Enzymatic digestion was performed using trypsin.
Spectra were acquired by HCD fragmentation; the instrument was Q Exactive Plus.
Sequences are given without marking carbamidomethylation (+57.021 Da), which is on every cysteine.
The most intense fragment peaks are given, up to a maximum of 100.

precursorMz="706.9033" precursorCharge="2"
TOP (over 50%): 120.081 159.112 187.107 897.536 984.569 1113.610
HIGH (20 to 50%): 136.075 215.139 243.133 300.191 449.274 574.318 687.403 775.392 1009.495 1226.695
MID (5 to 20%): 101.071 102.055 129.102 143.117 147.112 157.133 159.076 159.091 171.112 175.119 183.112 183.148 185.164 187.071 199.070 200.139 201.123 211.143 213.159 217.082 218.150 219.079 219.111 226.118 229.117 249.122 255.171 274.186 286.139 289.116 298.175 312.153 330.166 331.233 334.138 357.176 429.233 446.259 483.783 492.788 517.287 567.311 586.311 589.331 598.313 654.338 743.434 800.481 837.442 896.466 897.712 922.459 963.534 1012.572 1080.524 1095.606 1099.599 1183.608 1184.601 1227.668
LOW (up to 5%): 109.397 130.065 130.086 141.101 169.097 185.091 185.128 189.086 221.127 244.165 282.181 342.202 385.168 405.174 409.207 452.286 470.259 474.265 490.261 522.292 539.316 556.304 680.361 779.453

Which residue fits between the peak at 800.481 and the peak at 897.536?
Gap: 97.055 | Match: proline (P) | Residue mass: 97.053

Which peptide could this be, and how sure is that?
1) SVIESPIIQDIAK	0.99

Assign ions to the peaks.
- immonium Q, 101.071
- immonium E, 102.055
- y1-H2O, 129.102
- y1-NH3, 130.086
- y1, 147.112
- int IA-CO, 157.133
- a2, 159.112
- b2-H2O, 169.097
- int PI-CO, 183.148
- int SP, 185.091
- int IA, 185.128
- int VI-CO, 185.164
- b2, 187.107
- int ES-CO, 189.086
- int ES-H2O, 199.070
- y2-H2O, 200.139
- y2-NH3, 201.123
- int PI, 211.143
- int VI, 213.159
- int IE-CO, 215.139
- int ES, 217.082
- y2, 218.150
- int DI, 229.117
- int IE, 243.133
- b3-H2O, 282.181
- int SPI, 298.175
- b3, 300.191
- int IES-H2O, 312.153
- int IES, 330.166
- y3, 331.233
- int VIE, 342.202
- int IQD, 357.176
- b4, 429.233
- y4, 446.259
- y8^2, 449.274
- int PIIQ, 452.286
- int IIQD, 470.259
- y9-H2O^2, 483.783
- y9^2, 492.788
- y5-H2O, 556.304
- int PIIQD, 567.311
- y5, 574.318
- y6, 687.403
- y7, 800.481
- y8, 897.536
- y9, 984.569
- y10-H2O, 1095.606
- y10, 1113.610
- y11, 1226.695
Likely co-fragmented peptide: DAFASFGEVTDVR (2+, m/z 707.34): y1 175.119, b2 187.071, y2 274.186, b3 334.138, b4 405.174, y4 490.261, y5 589.331, y7 775.392, y8 922.459, y9 1009.495, y10 1080.524